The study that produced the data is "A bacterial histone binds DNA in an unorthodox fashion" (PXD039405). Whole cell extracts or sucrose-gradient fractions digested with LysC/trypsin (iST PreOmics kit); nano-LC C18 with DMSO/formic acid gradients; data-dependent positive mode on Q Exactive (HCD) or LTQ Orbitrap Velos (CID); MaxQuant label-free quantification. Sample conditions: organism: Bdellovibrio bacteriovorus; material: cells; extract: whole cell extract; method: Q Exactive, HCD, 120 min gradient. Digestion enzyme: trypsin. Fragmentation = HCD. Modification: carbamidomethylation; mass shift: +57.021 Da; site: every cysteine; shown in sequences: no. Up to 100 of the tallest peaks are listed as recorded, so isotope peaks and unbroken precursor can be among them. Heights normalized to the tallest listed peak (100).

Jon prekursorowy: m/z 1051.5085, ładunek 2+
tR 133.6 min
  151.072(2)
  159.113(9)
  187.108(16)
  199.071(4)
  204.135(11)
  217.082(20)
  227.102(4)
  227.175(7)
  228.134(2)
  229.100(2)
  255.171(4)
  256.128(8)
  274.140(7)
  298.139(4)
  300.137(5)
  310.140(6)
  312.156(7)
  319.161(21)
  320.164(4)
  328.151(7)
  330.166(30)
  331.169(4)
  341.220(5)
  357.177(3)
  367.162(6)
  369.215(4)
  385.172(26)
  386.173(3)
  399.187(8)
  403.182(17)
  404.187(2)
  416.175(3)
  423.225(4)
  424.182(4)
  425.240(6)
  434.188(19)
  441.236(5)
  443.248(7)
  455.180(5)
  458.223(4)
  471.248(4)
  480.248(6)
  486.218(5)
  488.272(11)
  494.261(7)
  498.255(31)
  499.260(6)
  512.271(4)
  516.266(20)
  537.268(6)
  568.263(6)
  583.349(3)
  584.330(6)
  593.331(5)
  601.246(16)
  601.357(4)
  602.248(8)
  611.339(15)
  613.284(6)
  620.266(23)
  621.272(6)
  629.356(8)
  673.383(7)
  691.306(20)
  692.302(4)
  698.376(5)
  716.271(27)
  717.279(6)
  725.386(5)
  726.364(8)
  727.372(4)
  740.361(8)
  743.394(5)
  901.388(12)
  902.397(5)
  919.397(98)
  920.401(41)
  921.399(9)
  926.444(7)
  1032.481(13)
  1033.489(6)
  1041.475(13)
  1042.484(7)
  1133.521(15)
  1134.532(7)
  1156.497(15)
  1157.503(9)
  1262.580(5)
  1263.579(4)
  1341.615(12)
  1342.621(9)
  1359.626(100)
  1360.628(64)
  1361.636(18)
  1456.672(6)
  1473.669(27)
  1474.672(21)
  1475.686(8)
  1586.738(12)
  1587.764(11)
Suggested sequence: SVSELLNPETLPMAWDN(deam)GK (0.99)
Modifications: deamidation on N17 | Chemical formula: C92H144N22O32S | Share of listed intensity explained: 82% | From protein: Uncharacterized protein (Bd2211, Q6ML12) | Location: 79-97 | Organism: Bdellovibrio bacteriovorus
Assigned peaks: a2 159.11, b2 187.11, internal-SE-H2O 199.07, y2 204.14, internal-SE 217.08, internal-PE 227.10, internal-LL 227.18, internal-LN 228.13, internal-PM 229.10, b3-H2O 256.13, b3 274.14, internal-PMA 300.14, internal-PET-H2O 310.14, internal-SEL-H2O 312.16, y3 319.16, y3 M+1 320.16, internal-PET 328.15, internal-SEL 330.17, internal-SEL M+1 331.17, internal-LLN 341.22, b4-H2O 385.17, b4-H2O M+1 386.17, b4 403.18, b4 M+1 404.19, y4-H2O 416.18, y4 434.19, internal-PETL 441.24, internal-SELL 443.25, internal-PMAW 486.22, a5 488.27, b5-H2O 498.26, b5-H2O M+1 499.26, b5 516.27, internal-PMAWD 601.25, a6 601.36, internal-PMAWD M+1 602.25, b6-H2O 611.34, y5 620.27, y5 M+1 621.27, b6 629.36, y6 691.31, internal-PMAWDN(deam) 716.27, internal-PMAWDN(deam) M+1 717.28, b7-H2O 725.39, b7-NH3 726.36, b7-NH3 M+1 727.37, b7 743.39, y8-H2O 901.39, y8-H2O M+1 902.40, y8 919.40, y8 M+1 920.40, y8 M+2 921.40, y9 1032.48, y9 M+1 1033.49, y10 1133.52, y10 M+1 1134.53, y11 1262.58, y11 M+1 1263.58, y12-H2O 1341.62, y12-H2O M+1 1342.62, y12 1359.63, y12 M+1 1360.63, y12 M+2 1361.64, y13 1473.67, y13 M+1 1474.67, y13 M+2 1475.69